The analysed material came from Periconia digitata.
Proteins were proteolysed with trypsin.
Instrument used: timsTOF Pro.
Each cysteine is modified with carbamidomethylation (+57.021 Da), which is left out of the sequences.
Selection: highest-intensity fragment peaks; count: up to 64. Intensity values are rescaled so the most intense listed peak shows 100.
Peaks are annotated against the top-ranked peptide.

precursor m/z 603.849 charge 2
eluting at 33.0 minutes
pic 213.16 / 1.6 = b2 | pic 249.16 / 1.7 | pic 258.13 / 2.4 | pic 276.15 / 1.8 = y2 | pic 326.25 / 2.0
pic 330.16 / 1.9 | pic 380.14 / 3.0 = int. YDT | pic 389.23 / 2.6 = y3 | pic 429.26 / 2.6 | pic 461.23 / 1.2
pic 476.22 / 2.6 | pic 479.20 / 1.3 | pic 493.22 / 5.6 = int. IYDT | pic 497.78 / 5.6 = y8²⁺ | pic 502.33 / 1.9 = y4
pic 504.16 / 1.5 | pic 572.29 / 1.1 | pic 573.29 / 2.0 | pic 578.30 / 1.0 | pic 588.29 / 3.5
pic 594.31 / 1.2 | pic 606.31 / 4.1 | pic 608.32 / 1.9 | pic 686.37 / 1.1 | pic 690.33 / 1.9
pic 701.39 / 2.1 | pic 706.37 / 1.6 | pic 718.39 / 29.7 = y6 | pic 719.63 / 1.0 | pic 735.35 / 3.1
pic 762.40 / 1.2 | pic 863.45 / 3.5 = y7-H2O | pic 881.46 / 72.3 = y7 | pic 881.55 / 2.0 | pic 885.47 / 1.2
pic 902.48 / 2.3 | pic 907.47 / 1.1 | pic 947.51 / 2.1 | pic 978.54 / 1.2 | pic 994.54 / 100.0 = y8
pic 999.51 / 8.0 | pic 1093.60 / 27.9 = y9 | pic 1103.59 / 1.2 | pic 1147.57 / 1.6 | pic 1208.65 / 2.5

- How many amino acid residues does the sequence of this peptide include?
  Residues: 10.

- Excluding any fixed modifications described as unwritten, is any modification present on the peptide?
  No modification to report.

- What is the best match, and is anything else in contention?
  IVIYDTLLEK (very strong)